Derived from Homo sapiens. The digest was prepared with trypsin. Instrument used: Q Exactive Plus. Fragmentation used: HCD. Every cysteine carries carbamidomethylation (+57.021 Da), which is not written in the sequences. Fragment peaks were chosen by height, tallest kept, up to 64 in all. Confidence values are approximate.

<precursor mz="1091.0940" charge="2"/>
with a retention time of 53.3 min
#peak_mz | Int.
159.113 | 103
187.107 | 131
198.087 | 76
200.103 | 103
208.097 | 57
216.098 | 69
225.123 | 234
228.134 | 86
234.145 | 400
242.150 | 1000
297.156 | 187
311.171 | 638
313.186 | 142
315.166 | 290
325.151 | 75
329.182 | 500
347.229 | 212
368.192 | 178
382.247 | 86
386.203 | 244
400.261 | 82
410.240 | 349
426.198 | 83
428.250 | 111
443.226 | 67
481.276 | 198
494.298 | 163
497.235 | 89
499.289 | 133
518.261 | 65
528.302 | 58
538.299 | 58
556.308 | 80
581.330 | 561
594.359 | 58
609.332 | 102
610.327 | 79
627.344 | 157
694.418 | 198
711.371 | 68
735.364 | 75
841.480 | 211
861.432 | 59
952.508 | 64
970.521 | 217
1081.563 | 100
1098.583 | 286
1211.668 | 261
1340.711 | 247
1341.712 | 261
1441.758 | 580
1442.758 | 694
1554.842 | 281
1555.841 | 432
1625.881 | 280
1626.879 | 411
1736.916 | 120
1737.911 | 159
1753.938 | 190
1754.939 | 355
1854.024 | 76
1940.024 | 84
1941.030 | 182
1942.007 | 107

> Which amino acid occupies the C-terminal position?
K, lysine.

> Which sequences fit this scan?
* LQSVQALTEIQEFISFISK (confidence 99%)

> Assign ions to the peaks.
234.145 y_2 +SK, 347.229 y_3 +I, 494.298 y_4 +F, 581.330 y_5 +S, 694.418 y_6 +I, 1098.583 y_9 +QEF, 1441.758 y_12 +TEI, 1554.842 y_13 +L, 1625.881 y_14 +A, 1753.938 y_15 +Q, 1940.024 y_17 +SV, 242.150 b_2 +LQ, 329.182 b_3 +S, 428.250 b_4 +V, 556.308 b_5 +Q, 627.344 b_6 +A, 841.480 b_8 +LT, 970.521 b_9 +E, 1211.668 b_11 +IQ, 1340.711 b_12 +E, 1081.563 y_9-NH3, 1736.916 y_15-NH3, 225.123 b_2-NH3, 311.171 b_3-H2O, 410.240 b_4-H2O, 538.299 b_5-H2O, 609.332 b_6-H2O, 952.508 b_9-H2O, 159.113 int. SV-CO, 187.107 int. SV, 198.087 int. QS-H2O, 200.103 int. QA, 216.098 int. QS, 228.134 int. VQ, 297.156 int. QSV-H2O, 313.186 int. QAL, 315.166 int. QSV, 386.203 int. SVQA, 443.226 int. QSVQ, 518.261 int. IQEF, 1341.712 b_12 13C, 1442.758 y_12 13C, 1555.841 y_13 13C, 1626.879 y_14 13C, 1737.911 y_15-NH3 13C, 1754.939 y_15 13C, 1941.030 y_17 13C

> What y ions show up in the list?
y2, y3, y4, y5, y6, y9, y12, y13, y14, y15 and y17.

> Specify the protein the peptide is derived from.
DNA-dependent protein kinase catalytic subunit (PRKDC, P78527), residues 3129 to 3147.

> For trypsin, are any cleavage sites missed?
Zero missed sites.

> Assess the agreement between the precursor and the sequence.
We calculate m/z 1091.0937, so the error is +0.3 ppm.